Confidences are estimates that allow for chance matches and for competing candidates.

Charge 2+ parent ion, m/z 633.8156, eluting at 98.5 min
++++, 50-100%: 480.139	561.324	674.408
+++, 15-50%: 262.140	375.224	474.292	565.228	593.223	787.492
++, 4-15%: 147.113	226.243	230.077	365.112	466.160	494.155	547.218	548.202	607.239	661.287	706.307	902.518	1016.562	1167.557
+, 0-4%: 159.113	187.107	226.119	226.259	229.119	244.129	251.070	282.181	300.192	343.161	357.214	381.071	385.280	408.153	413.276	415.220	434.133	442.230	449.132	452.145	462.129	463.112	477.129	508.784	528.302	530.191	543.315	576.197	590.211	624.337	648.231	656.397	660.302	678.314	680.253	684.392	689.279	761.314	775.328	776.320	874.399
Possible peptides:
1) VC[+47.9847]NDILSVIDK, 90%
Mods: trioxidation on C2; Calculated monoisotopic mass: 1265.6173 Da; Stretches of unproven order: none
Peak identities: 147.113 -> y1, 159.113 -> int SV-CO, 187.107 -> int SV, 229.119 -> int DI, 230.077 -> int ND, 244.129 -> y2-H2O, 251.070 -> b2, 262.140 -> y2, 282.181 -> int LSV-H2O, 300.192 -> int LSV, 343.161 -> int NDI, 357.214 -> y3-H2O, 365.112 -> b3, 375.224 -> y3, 381.071 -> int C[+47.9847]ND, 413.276 -> int ILSV, 415.220 -> int SVID, 452.145 -> a4, 462.129 -> b4-H2O, 463.112 -> b4-NH3, 474.292 -> y4, 480.139 -> b4, 494.155 -> int C[+47.9847]NDI, 508.784 -> y9^2, 543.315 -> y5-H2O, 561.324 -> y5, 565.228 -> a5, 576.197 -> b5-NH3, 593.223 -> b5, 656.397 -> y6-H2O, 674.408 -> y6, 678.314 -> a6, 689.279 -> b6-NH3, 706.307 -> b6, 775.328 -> b7-H2O, 776.320 -> b7-NH3, 787.492 -> y7, 874.399 -> b8-H2O, 902.518 -> y8, 1016.562 -> y9, 1167.557 -> y10

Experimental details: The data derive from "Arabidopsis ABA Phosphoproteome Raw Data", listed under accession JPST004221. Source organism: Arabidopsis thaliana. Experimental condition: strain: Col-0; genotype: wild type; material: root; treatment: abscisic acid (ABA); dose: 50 µM; time: 0 min; extract: phosphopeptide enrichment (HAMMOC). Enzyme: trypsin. These are HCD spectra acquired on Q Exactive.